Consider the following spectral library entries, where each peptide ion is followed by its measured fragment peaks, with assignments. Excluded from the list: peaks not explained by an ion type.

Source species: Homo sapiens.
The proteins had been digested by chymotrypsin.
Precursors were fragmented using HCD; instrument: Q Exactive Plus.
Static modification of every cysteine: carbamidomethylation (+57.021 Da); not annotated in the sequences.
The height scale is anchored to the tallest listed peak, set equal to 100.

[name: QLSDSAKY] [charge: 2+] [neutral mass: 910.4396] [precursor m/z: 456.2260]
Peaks
mz:101.071 int:25 a1
mz:136.075 int:86 immonium Y
mz:175.071 int:23 int(SD-CO)
mz:182.081 int:81 y1
mz:200.139 int:52 int(AK)
mz:203.066 int:40 int(SD)
mz:214.154 int:81 a2
mz:224.139 int:37 b2-H2O
mz:225.122 int:43 b2-NH3
mz:242.150 int:14 b2
mz:272.087 int:24 int(SDS-H2O)
mz:287.169 int:14 int(SAK)
mz:290.097 int:19 int(SDS)
mz:293.148 int:13 y2-NH3
mz:310.175 int:83 y2
mz:311.174 int:17 b3-H2O
mz:312.154 int:23 b3-NH3
mz:326.648 int:18 y6-H2O++
mz:335.654 int:11 y6++
mz:361.136 int:20 int(SDSA)
mz:365.689 int:34 b7++
mz:381.215 int:18 y3
mz:426.197 int:37 b4-H2O
mz:447.220 int:84 precursor-H2O++
mz:468.245 int:80 y4
mz:513.227 int:38 b5-H2O
mz:514.217 int:17 b5-NH3
mz:583.270 int:44 y5
mz:584.267 int:52 b6-H2O
mz:652.290 int:20 y6-H2O
mz:670.303 int:100 y6
mz:712.357 int:16 b7-H2O
mz:783.380 int:12 y7
Conf.: secure

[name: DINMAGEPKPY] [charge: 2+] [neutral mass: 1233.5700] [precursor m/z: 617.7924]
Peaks
mz:102.055 int:2 immonium E
mz:104.053 int:3 immonium M
mz:136.075 int:13 immonium Y
mz:182.080 int:5 y1
mz:201.123 int:78 a2
mz:203.084 int:2 int(MA)
mz:218.095 int:12 int(NM-CO)
mz:226.154 int:100 int(PK)
mz:227.103 int:2 int(EP)
mz:228.134 int:3 int(IN)
mz:229.118 int:29 b2
mz:246.090 int:14 int(NM)
mz:279.133 int:58 y2
mz:317.127 int:5 int(NMA)
mz:325.149 int:2 b3-H2O
mz:343.160 int:53 b3
mz:355.159 int:2 int(AGEP)
mz:355.196 int:2 int(EPK)
mz:407.228 int:3 y3
mz:474.200 int:8 b4
mz:504.280 int:32 y4
mz:672.335 int:2 y6-H2O
mz:690.344 int:23 y6
mz:731.303 int:2 b7
mz:761.381 int:31 y7
mz:892.418 int:12 y8
mz:989.430 int:4 y9-NH3
mz:1006.463 int:13 y9
Conf.: secure

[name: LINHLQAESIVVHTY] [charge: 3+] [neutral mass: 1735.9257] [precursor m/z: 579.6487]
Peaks
mz:101.071 int:16 immonium Q
mz:102.055 int:54 immonium E
mz:110.071 int:100 immonium H
mz:136.075 int:53 immonium Y
mz:182.081 int:44 y1
mz:199.180 int:79 a2
mz:227.174 int:17 b2
mz:336.201 int:33 int(VVH)
mz:402.176 int:39 y3-H2O
mz:420.187 int:70 y3
mz:450.284 int:16 a4
mz:478.277 int:21 b4
mz:501.245 int:20 y4-H2O
mz:519.255 int:34 y4
mz:591.359 int:25 b5
mz:600.311 int:22 y5-H2O
mz:618.321 int:47 y5
mz:719.420 int:38 b6
mz:731.395 int:26 y6
mz:790.455 int:16 b7
mz:818.436 int:28 y7
mz:919.484 int:22 b8
mz:1006.526 int:18 b9
Conf.: secure

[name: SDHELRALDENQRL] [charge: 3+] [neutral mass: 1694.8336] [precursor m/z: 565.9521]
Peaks
mz:110.073 int:39 immonium H
mz:132.104 int:6 y1
mz:175.071 int:7 a2
mz:203.066 int:6 b2
mz:322.113 int:12 b3-H2O
mz:340.126 int:13 b3
mz:369.680 int:9 b6++
mz:469.167 int:8 b4
mz:498.597 int:100 y12+++
mz:519.253 int:11 b9++
mz:528.256 int:29 int(ENQR)
mz:530.305 int:9 y4
mz:536.940 int:16 y13+++
mz:557.801 int:19 y9++
mz:559.947 int:39 precursor-H2O+++
mz:614.343 int:42 y10++
mz:659.346 int:18 y5
mz:669.857 int:5 y11-H2O++
mz:678.864 int:63 y11++
mz:747.394 int:29 y12++
mz:774.370 int:15 y6
mz:792.360 int:5 b7-NH3
Conf.: secure